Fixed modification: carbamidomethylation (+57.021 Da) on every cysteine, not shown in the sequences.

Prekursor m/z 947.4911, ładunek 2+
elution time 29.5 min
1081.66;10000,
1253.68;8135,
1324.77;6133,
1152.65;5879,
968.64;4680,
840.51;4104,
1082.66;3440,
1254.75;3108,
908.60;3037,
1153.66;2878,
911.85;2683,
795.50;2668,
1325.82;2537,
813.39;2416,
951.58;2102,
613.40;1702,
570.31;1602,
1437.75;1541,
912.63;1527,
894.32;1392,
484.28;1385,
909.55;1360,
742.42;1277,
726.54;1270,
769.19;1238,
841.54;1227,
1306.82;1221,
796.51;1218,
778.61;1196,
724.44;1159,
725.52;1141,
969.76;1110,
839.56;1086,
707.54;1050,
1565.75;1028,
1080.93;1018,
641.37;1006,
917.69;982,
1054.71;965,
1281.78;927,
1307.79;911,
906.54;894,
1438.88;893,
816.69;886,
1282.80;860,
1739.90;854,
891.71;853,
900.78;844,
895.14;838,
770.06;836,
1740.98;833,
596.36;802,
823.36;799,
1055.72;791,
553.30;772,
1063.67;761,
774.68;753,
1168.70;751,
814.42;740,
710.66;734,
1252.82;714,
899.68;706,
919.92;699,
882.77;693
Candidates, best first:
1) AQEQLATALQNLEEAEK(+8), probability 99%
Chemical formula: C73[13C]6H132N20[15N]2O31; Theoretical neutral mass: 1892.9571 Da; Error: +5.6 ppm; Precursor neutral mass: 1892.968 Da
Identified fragments: 484.28 is y(4) | 726.54 is y(6) | 840.51 is y(7) | 968.64 is y(8) | 1081.66 is y(9) | 1152.65 is y(10) | 1253.68 is y(11) | 1324.77 is y(12) | 1437.75 is y(13) | 1565.75 is y(14) | 570.31 is b(5) | 641.37 is b(6) | 742.42 is b(7) | 813.39 is b(8) | 1054.71 is b(10) | 1168.70 is b(11) | 1281.78 is b(12) | 1739.90 is b(16) | 596.36 is y(5)-NH3 | 823.36 is y(7)-NH3 | 951.58 is y(8)-NH3 | 1063.67 is y(9)-H2O | 1306.82 is y(12)-H2O | 710.66 is y(13)-H2O²⁺ | 774.68 is y(14)-H2O²⁺ | 553.30 is b(5)-NH3 | 724.44 is b(7)-H2O | 795.50 is b(8)-H2O | 908.60 is b(9)-H2O | 613.40 is y(5) or a(6) | 796.51 is b(8)-H2O 13C | 814.42 is b(8) 13C | 841.54 is y(7) 13C | 969.76 is y(8) 13C | 1055.72 is b(10) 13C | 1082.66 is y(9) 13C | 1153.66 is y(10) 13C | 1254.75 is y(11) 13C | 1282.80 is b(12) 13C | 1307.79 is y(12)-H2O 13C | 1325.82 is y(12) 13C | 1438.88 is y(13) 13C | 1740.98 is b(16) 13C

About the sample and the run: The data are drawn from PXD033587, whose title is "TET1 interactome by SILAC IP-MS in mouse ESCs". The analysed material came from Mus musculus. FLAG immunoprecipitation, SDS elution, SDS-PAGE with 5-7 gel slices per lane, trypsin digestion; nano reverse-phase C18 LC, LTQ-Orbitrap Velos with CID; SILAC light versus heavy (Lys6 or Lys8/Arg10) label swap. For digestion, trypsin was used. Mass spectrometer: LTQ Orbitrap Velos. Fragmentation method: CID. Fragments were measured at unit resolution, so match them within 0.5 m/z.